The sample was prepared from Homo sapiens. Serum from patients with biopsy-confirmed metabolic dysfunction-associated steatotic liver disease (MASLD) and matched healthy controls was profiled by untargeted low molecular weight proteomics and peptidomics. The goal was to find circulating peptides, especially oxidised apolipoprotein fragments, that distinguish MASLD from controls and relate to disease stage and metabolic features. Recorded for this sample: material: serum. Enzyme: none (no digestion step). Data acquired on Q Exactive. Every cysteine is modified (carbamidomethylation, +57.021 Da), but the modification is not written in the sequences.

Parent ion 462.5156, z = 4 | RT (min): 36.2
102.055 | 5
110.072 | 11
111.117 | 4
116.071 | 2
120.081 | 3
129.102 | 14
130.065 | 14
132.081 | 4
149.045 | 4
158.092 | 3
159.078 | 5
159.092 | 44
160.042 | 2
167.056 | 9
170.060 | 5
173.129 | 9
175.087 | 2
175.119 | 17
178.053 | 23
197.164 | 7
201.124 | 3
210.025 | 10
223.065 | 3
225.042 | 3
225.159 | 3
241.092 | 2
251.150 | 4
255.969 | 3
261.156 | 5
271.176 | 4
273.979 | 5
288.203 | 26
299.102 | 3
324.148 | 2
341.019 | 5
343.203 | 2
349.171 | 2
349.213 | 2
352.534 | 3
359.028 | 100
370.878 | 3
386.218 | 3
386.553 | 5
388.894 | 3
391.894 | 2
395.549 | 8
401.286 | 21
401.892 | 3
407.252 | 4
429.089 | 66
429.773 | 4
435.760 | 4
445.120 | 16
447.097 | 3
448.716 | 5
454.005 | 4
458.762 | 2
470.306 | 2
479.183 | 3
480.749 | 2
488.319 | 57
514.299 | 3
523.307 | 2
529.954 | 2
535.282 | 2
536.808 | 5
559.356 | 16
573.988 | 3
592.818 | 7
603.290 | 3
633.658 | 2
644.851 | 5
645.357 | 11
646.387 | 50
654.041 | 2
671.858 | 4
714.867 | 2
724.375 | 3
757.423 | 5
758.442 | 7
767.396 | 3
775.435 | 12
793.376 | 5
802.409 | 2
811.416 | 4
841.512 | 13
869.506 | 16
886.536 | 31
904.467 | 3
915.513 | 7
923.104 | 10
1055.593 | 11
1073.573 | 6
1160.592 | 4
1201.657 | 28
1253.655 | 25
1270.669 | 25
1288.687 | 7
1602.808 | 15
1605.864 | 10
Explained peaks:
  175.119 y1
  288.203 y2
  401.286 y3
  488.319 y4
  559.356 y5
  646.387 y6
  775.435 y7
  1605.864 y13
  886.536 b7
  536.808 b8(2+)
  1201.657 b9
  1288.687 b10
  644.851 b10(2+)
  158.092 y1-NH3
  271.176 y2-NH3
  470.306 y4-H2O
  757.423 y7-H2O
  225.159 b2-NH3
  869.506 b7-NH3
  1055.593 b8-NH3
  592.818 b9-NH3(2+)
  1270.669 b10-H2O
  671.858 b11-NH3(2+)
  159.078 SA internal
  173.129 SL-CO internal
  201.124 SL internal
  251.150 IH internal
  324.148 HW internal
  407.252 HRI internal
  102.055 imm E
  110.072 imm H
  159.092 imm W
Possible sequences:
  KITHRIHWESASLLR [0.99]
PTMs: none | Chemical formula: C83H135N27O21 | Calculated monoisotopic mass: 1846.0326 Da | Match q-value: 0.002